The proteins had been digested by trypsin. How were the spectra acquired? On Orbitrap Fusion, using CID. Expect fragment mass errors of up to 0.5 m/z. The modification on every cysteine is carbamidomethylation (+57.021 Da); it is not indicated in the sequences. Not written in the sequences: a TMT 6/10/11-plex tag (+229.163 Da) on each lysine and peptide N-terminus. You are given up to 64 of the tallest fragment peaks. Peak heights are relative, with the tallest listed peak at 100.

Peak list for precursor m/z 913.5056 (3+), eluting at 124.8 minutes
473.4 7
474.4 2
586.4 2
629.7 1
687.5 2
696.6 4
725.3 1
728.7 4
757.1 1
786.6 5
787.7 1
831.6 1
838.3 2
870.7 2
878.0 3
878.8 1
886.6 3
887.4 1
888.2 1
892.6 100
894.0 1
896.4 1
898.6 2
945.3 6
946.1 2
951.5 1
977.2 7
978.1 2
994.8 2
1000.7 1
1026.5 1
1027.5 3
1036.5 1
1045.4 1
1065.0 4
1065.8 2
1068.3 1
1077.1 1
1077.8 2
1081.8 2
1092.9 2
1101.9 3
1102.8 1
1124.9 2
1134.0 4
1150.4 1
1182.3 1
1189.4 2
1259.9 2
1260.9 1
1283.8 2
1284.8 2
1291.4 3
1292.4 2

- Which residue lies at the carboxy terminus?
  K (lysine).

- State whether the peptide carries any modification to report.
  Yes (oxidation on M3).

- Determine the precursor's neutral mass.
  2737.495 Da; that is (m/z − 1.00728) times 3.

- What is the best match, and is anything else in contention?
  FSM[Oxidation]PGFKGEGPEVDVTLPK, firm, 99%

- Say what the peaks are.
  977.2 [b14++]; 473.4 [y2]; 786.6 [y5]; 728.7 [b9++]; 1134.0 [b17++]; 1065.0 [y16++]; 1283.8 [y10]; 474.4 [y2 iso1]; 1284.8 [y10 iso1]; 787.7 [y5 iso1]

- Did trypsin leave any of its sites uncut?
  missed=1; after K7.